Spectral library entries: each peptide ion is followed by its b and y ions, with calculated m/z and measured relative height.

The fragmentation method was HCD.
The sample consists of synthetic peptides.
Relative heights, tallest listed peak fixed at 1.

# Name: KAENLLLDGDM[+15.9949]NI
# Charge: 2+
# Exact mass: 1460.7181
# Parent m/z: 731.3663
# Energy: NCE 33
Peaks
1) 132.102 = 0.080 y1
2) 200.139 = 0.310 b2
3) 246.145 = 0.400 y2
4) 329.182 = 0.320 b3
5) 335.200 = 0.040 b6++
6) 391.742 = 0.030 b7++
7) 393.180 = 0.200 y3
8) 443.225 = 0.130 b4
9) 449.256 = 0.030 b8++
10) 508.207 = 0.020 y4
11) 535.280 = 0.030 b10++
12) 556.309 = 0.640 b5
13) 565.229 = 0.040 y5
14) 608.798 = 0.020 b11++
15) 669.393 = 1.000 b6
16) 680.256 = 0.070 y6
17) 782.477 = 0.740 b7
18) 793.340 = 0.110 y7
19) 897.504 = 0.430 b8
20) 906.424 = 0.020 y8
21) 954.525 = 0.060 b9
22) 1069.552 = 0.500 b10
23) 1216.588 = 0.090 b11
24) 1330.631 = 0.040 b12

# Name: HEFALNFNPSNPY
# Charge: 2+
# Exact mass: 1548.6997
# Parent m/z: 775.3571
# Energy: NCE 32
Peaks
1) 182.081 = 0.070 y1
2) 267.109 = 0.040 b2
3) 279.134 = 1.000 y2
4) 393.177 = 0.040 y3
5) 414.177 = 0.030 b3
6) 485.214 = 0.050 b4
7) 577.262 = 0.040 y5
8) 598.298 = 0.060 b5
9) 712.341 = 0.070 b6
10) 859.410 = 0.060 b7
11) 973.453 = 0.120 b8
12) 1157.537 = 0.020 b10
13) 1271.580 = 0.090 b11

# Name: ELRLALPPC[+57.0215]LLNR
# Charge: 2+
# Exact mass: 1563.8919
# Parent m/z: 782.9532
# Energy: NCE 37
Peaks
1) 175.119 = 0.630 y1
2) 399.235 = 0.160 b3
3) 435.237 = 0.190 y7++
4) 583.356 = 0.120 b5
5) 696.440 = 0.370 b6
6) 718.432 = 0.850 y12++
7) 772.413 = 0.150 y6
8) 869.466 = 1.000 y7
9) 982.550 = 0.200 y8
10) 1053.587 = 0.380 y9
11) 1166.671 = 0.380 y10

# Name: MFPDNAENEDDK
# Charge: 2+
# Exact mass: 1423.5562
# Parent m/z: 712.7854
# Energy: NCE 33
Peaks
1) 147.113 = 0.130 y1
2) 262.140 = 0.350 y2
3) 279.116 = 0.200 b2
4) 377.167 = 0.140 y3
5) 506.209 = 0.110 y4
6) 573.731 = 1.000 y10++
7) 620.252 = 0.320 y5
8) 647.265 = 0.110 y11++
9) 749.295 = 0.310 y6
10) 820.332 = 0.240 y7
11) 934.375 = 0.540 y8
12) 1049.402 = 0.530 y9
13) 1146.455 = 0.880 y10
14) 1293.523 = 0.010 y11

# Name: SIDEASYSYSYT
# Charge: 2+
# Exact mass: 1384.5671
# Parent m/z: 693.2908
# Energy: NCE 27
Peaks
1) 120.066 = 0.890 y1
2) 201.123 = 0.600 b2
3) 283.129 = 1.000 y2
4) 316.150 = 0.330 b3
5) 445.193 = 0.190 b4
6) 516.230 = 0.240 b5
7) 603.262 = 0.220 b6
8) 766.325 = 0.190 b7
9) 853.357 = 0.370 b8
10) 1103.453 = 0.120 b10

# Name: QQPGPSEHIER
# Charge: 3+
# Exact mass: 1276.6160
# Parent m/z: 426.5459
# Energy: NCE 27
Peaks
1) 175.119 = 0.050 y1
2) 257.124 = 0.080 b2
3) 277.656 = 0.080 y4++
4) 304.162 = 0.050 y2
5) 342.177 = 0.010 y5++
6) 385.693 = 0.030 y6++
7) 417.246 = 0.110 y3
8) 434.220 = 0.420 y7++
9) 462.730 = 0.430 y8++
10) 511.257 = 1.000 y9++
11) 554.305 = 0.110 y4
12) 683.347 = 0.040 y5
13) 770.379 = 0.060 y6
14) 867.432 = 0.060 y7
15) 924.453 = 0.090 y8